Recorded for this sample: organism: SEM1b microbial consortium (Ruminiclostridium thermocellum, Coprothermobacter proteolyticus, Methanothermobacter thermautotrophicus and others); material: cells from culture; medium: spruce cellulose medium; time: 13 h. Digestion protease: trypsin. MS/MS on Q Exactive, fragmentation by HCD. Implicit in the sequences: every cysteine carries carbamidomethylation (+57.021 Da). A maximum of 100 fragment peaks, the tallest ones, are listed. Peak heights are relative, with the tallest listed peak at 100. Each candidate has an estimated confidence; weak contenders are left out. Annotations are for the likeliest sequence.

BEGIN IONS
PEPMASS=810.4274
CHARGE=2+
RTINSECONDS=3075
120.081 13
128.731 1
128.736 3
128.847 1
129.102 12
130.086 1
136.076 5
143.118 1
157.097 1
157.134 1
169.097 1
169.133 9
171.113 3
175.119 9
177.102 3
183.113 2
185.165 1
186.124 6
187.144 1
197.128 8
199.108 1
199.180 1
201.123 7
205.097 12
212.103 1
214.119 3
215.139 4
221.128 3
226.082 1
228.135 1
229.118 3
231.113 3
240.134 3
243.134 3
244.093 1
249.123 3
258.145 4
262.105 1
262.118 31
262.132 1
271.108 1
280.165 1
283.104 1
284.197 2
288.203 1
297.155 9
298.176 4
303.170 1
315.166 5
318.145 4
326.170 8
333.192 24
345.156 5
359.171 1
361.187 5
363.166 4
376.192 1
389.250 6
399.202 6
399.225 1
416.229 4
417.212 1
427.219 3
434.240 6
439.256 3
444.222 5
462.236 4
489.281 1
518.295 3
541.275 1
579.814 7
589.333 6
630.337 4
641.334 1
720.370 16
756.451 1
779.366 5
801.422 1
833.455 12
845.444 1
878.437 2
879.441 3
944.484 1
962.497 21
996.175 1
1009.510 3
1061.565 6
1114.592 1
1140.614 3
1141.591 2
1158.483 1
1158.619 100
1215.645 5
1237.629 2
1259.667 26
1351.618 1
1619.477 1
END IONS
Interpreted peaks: 175.119: y1, 288.203: y2, 389.250: y3, 518.295: y4, 589.333: y5, 720.370: y6, 833.455: y7, 962.497: y8, 1061.565: y9, 1158.619: y10, 579.814: y10^2, 1259.667: y11, 630.337: y11^2, 205.097: b2, 262.118: b3, 361.187: b4, 462.236: b5, 944.484: y8-18, 1140.614: y10-18, 1141.591: y10-17, 444.222: b5-18, 541.275: b6-18, 177.102: a2, 333.192: a4, 434.240: a5, 801.422: precursor-18^2, 129.102: internal-GV-28, 157.097: internal-GV, 169.133: internal-PV-28, 171.113: internal-TP-28, 183.113: internal-VT-18, 187.144: internal-TL-28, 197.128: internal-PV, 199.108: internal-TP, 201.123: internal-VT, 214.119: internal-GGV, 215.139: internal-TL, 229.118: internal-VE, 240.134: internal-GVT-18, 243.134: internal-EI, 258.145: internal-GVT, 280.165: internal-VTP-18, 298.176: internal-VTP, 315.166: internal-GGVT, 326.170: internal-PVE, 427.219: internal-TPVE, 439.256: internal-PVEI, 641.334: internal-PVEIMA, 120.081: immonium F
Proposed sequence: FGGVTPVEIMAETLR
Conf.: very strong
Chemical formula: C72H118N18O22S
Calculated mass: 1618.8389 Da
Organism: Methanothermobacter thermautotrophicus
Order taken from the database: F1-G2